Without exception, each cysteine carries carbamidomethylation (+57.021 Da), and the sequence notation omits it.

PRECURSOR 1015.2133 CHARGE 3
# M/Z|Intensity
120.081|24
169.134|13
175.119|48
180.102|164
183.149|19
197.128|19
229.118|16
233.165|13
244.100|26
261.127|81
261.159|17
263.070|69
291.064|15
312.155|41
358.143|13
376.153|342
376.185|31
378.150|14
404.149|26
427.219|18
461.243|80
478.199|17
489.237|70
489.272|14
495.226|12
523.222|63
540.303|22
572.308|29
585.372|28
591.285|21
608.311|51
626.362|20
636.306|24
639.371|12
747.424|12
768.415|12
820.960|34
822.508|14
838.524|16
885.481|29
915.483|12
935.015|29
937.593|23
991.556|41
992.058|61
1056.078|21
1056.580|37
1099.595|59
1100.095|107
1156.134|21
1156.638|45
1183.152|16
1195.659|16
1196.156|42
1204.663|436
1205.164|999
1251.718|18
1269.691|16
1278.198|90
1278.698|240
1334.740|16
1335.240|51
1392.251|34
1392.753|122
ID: LM(ox)DLFPLSELVEFLEANEVPRPVTLR
Estimated confidence: very high, 99%
Mods: oxidation on M2 | Formula: C139H223N33O41S | Matched intensity: 84% | Backbone bonds with an ion: 17 of 25 | Source protein: 28S rRNA (cytosine(4447)-C(5))-methyltransferase (NOP2, P46087) | Residues: 288-313 | Neutral mass: 3042.618 Da
Annotation: y_21++ isotope 1205.164, y_21++ 1204.663, b_3 376.153, y_22++ isotope 1278.698, y_19++ isotope 1100.095, y_22++ 1278.198, b_2 261.127, a_4 461.243, b_4 489.237, internal M(ox)DLF 523.222, y_17++ isotope 992.058, y_19++ 1099.595, a_5 608.311, y_1 175.119, y_20++ isotope 1156.638, y_21-NH3++ 1196.156, y_17++ 991.556, b_3-CH4SO 312.155, y_18++ isotope 1056.580, y_14++ 820.960, y_24++ 1392.251, internal DLF 376.185, y_16++ 935.015, y_15++ 885.481, b_5-CH4SO 572.308, y_5 585.372, b_5 636.306, immonium F 120.081, y_8 937.593, internal PLSEL 540.303, y_18++ 1056.078, y_20++ 1156.134, y_11++ 626.362, b_2-CH4SO 197.128, internal PLSE 427.219, y_11 1251.718, y_21-H2O++ 1195.659, y_7 838.524, y_22-NH3++ 1269.691, y_23++ 1334.740, internal LVEF 489.272, b_3-H2O 358.143, internal PLSELV 639.371, y_13++ 747.424

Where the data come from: This sample is of Homo sapiens origin. Conditions of this sample: strain: HEK293; material: cells; extract: total proteome; method: SILAC labelling; fraction: 12. The digest was prepared with trypsin. MS2 fragmentation method: HCD.